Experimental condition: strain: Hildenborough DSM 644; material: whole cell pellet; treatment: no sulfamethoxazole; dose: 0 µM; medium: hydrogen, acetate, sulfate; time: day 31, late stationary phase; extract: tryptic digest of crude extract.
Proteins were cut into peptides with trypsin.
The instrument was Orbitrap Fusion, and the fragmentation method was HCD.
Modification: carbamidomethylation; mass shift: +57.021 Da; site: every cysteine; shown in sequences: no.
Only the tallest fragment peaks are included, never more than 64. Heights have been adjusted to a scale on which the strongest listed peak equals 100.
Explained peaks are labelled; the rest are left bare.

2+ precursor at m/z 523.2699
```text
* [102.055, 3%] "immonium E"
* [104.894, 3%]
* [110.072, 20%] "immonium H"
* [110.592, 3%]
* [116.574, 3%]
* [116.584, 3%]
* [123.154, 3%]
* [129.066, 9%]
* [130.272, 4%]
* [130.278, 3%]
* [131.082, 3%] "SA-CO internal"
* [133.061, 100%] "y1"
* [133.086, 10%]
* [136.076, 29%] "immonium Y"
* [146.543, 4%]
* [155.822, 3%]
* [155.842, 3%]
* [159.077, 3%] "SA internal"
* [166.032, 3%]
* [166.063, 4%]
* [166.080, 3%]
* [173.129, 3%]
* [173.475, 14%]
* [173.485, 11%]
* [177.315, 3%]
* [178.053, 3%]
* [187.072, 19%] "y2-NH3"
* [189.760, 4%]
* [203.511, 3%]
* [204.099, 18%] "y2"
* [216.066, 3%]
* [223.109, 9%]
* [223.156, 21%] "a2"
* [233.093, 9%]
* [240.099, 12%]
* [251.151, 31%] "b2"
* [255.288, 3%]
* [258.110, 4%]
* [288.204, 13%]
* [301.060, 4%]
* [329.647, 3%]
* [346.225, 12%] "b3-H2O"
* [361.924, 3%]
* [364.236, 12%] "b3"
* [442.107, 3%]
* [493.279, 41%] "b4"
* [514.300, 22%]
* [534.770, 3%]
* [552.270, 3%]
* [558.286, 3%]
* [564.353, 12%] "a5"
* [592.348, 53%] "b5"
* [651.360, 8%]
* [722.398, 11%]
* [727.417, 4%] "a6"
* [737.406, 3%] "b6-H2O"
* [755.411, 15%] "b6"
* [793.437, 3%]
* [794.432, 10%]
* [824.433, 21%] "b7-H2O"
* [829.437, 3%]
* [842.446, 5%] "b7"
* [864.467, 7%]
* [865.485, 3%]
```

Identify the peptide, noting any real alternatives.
{"HIIEVYSAN": 0.99}